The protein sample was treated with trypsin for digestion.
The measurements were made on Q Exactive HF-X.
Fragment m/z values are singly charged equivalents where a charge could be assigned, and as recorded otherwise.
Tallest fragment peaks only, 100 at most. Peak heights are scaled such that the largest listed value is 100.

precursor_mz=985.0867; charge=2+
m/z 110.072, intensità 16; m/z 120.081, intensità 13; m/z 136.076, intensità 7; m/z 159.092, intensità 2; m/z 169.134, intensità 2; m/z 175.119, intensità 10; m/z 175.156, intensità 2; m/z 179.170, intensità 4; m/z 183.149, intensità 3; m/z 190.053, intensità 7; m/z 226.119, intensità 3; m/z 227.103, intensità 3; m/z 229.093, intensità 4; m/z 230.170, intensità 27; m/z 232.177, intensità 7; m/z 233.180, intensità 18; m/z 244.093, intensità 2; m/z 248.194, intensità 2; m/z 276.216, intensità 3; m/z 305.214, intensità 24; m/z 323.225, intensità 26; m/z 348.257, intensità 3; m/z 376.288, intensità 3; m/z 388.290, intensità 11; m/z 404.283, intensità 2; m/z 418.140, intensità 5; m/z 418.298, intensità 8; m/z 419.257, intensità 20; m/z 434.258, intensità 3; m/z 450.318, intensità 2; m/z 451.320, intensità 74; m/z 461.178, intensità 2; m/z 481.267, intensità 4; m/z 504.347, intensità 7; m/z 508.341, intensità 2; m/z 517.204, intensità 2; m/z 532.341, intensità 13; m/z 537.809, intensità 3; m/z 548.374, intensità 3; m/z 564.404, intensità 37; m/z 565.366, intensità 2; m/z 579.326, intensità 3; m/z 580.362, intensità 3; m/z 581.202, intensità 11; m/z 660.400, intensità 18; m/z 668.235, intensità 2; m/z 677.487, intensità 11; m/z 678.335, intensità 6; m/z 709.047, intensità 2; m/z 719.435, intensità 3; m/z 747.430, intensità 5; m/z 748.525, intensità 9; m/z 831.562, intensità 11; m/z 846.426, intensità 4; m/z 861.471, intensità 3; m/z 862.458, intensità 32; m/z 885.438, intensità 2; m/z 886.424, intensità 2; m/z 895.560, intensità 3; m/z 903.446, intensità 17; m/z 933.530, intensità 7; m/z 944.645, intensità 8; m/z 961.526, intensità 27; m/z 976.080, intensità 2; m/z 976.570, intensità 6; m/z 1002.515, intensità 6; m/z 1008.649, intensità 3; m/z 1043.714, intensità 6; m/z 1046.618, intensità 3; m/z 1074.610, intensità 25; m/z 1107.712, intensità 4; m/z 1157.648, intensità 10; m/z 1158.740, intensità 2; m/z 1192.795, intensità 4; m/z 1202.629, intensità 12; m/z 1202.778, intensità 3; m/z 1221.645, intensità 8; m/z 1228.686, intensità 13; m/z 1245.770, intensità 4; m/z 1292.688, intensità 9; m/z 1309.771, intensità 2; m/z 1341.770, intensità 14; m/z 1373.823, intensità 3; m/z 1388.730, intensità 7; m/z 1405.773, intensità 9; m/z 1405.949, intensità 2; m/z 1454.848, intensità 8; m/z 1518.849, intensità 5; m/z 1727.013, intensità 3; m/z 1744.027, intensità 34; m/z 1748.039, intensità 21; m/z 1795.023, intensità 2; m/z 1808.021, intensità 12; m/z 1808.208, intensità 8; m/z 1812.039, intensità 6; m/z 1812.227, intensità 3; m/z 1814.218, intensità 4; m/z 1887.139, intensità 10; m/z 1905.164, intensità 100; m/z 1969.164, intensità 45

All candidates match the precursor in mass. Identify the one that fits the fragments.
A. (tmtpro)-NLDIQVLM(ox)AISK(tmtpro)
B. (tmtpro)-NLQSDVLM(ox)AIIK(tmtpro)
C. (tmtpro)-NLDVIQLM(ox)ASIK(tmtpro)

Answer: B

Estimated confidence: 0.99
Explained peaks: 451.320 y1, 1969.164 precursor, 564.404 y2, 862.458 b5, 961.526 b6, 1074.610 b7, 305.214 cleaved tag, 419.257 b1, 660.400 b3, 1341.770 b10-CH4SO, 1228.686 b9-CH4SO, 532.341 b2, 831.562 y5-CH4SO, 677.487 y3, 1157.648 b8-CH4SO, 748.525 y4, 1405.773 b10, 1292.688 b9, 1221.645 b8, 944.645 y6-CH4SO, 1454.848 b11-CH4SO, 1388.730 b10-NH3, 933.530 a6, 504.347 a2, 976.570 precursor-NH3^2, 1043.714 y7-CH4SO, 747.430 b4, 1518.849 b11, 1107.712 y7, 1245.770 y9-CH4SO, 895.560 y5, 1373.823 y10-CH4SO, 719.435 a4, 1046.618 a7, 1008.649 y6, 1309.771 y9, 976.080 precursor-H2O^2, 1158.740 y8-CH4SO